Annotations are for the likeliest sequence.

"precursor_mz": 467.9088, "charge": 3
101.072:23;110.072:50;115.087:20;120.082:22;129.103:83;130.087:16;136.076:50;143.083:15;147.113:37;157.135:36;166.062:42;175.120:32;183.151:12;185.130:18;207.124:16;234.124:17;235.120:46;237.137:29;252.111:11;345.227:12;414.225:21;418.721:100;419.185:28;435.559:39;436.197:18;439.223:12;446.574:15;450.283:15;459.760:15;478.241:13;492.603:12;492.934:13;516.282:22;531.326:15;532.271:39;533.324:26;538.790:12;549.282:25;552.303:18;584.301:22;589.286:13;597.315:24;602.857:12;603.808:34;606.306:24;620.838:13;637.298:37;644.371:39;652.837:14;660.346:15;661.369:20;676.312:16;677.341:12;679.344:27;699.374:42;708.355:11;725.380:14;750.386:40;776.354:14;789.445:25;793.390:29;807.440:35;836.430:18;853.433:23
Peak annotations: y1+ at 147.11, y3+ at 450.28, y4+ at 597.32, y5+ at 725.38, y7+ at 853.43, y10++ at 584.30, y11++ at 652.84, y11+++ at 435.56, b2+ at 235.12, b4+ at 436.20, b5+ at 549.28, b6+ at 606.31, b7+ at 677.34, y1-H2O+ at 129.10, y1-NH3+ at 130.09, y4-CH4SO+ at 533.32, y5-NH3+ at 708.36, y7-CH4SO+ at 789.45, y10-CH4SO++ at 552.30, y11-CH4SO++ at 620.84, b6-NH3+ at 589.29, a2+ at 207.12, precursor-CH4SO+++ at 446.57, immonium Q at 101.07, immonium H at 110.07, immonium F at 120.08
Putative peptide: PHNSLGAQM(+15.99)FRK
Est. probability: 99%
Theoretical neutral mass: 1400.6983 Da | Error: +4.5 ppm | Explained intensity: 40% | Cleavages seen: 9 of 11 | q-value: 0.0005 | Species: Acididesulfobacillus acetoxydans | Order taken from the database: N3-S4, F10-R11

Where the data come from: Sampled organism(s): Acididesulfobacillus acetoxydans. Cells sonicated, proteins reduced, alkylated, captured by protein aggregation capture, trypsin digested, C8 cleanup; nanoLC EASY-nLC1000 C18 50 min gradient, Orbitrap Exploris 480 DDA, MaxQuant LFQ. Experimental condition: strain: DSM 29876; material: cells; medium: anoxic basal medium with glycerol and yeast extract; time: mid-exponential phase; treatment: sulfate as electron acceptor (20 mM sulfate). Proteins were proteolysed with trypsin. Data were collected with HCD fragmentation on Orbitrap Exploris 480.